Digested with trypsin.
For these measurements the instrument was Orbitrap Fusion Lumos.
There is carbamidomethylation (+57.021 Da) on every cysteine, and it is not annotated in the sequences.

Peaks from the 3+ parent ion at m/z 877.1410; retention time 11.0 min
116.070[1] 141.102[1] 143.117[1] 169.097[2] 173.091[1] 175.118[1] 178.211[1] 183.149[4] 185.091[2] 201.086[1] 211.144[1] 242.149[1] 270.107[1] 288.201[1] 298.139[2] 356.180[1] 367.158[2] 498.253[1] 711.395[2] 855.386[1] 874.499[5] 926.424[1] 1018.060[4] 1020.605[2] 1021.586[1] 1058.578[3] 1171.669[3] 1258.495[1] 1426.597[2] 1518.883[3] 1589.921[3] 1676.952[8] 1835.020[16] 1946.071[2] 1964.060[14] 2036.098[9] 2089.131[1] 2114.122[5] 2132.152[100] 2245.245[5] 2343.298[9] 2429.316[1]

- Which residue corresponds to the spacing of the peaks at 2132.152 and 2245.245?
  With a residue mass of 113.084, leucine or isoleucine (L/I) matches the gap of 113.093.

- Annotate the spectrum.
  y22 (2132.15) | y19 (1835.02) | y20 (1964.06) | y17 (1676.95) | y23 (2245.25) | y22-H2O (2114.12) | y18 2+ (874.50) | int. PL-CO (183.15) | y21 2+ (1018.06) | y15 (1518.88) | y16 (1589.92) | b22-NH3 2+ (1058.58) | int. SP (185.09) | b4-H2O (367.16) | y10 (1020.61) | int. PA (169.10) | y20-H2O (1946.07) | int. PAE (298.14) | y25 (2429.32) | int. PA-CO (141.10) | int. PL (211.14) | a2 (173.09) | b2 (201.09) | y1 (175.12) | b3-H2O (270.11) | b5 (498.25)

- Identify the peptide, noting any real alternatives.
  1. EASPLPAESASAGATLRPLLLSGHGAR [99%]

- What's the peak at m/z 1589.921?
  What appears at m/z 1589.921 is y16, namely the last 16 residues (AGATLRPLLLSGHGAR), charge 1+.

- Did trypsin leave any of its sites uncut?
  It has none.

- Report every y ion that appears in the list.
  y1, y10, y15, y16, y17, y18, y19, y20, y21, y22, y23 and y25.